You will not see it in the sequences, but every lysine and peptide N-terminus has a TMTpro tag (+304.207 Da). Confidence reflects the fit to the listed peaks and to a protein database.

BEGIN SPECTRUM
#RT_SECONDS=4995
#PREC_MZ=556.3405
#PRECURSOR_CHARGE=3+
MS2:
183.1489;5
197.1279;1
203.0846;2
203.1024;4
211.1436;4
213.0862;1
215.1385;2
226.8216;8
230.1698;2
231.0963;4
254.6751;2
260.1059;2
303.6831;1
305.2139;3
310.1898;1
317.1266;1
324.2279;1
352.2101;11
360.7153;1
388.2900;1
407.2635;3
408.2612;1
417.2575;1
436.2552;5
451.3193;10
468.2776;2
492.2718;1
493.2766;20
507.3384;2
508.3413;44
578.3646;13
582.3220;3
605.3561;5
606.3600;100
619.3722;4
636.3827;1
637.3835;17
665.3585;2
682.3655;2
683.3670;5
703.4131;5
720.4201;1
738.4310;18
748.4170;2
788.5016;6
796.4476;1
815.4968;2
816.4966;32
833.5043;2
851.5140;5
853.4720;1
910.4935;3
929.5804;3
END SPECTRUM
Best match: MGLPILTEGK 65%; else MGLPLLTEGK 35%
Observed mass: 1666.000 Da
Identified fragments (best match): {"y1": 451.32, "y2": 508.34, "y2^2": 254.68, "y3": 637.38, "y4": 738.43, "y5": 851.51, "b1": 436.26, "b2": 493.28, "b3": 606.36, "b4": 703.41, "b5": 816.50, "b6": 929.58, "y3-H2O": 619.37, "y3-H2O^2": 310.19, "y4-H2O": 720.42, "y4-H2O^2": 360.72, "y5-H2O": 833.50, "y5-H2O^2": 417.26, "a1": 408.26, "a3": 578.36, "a5": 788.50, "int. LP-CO": 183.15, "int. LT-H2O": 197.13, "int. TE-CO": 203.10, "int. LP": 211.14, "int. TE-H2O": 213.09, "int. LT": 215.14, "int. TE": 231.10, "int. LPI": 324.23, "intact tag": 305.21}

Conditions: Enzyme: trypsin. Run on Orbitrap Fusion Lumos.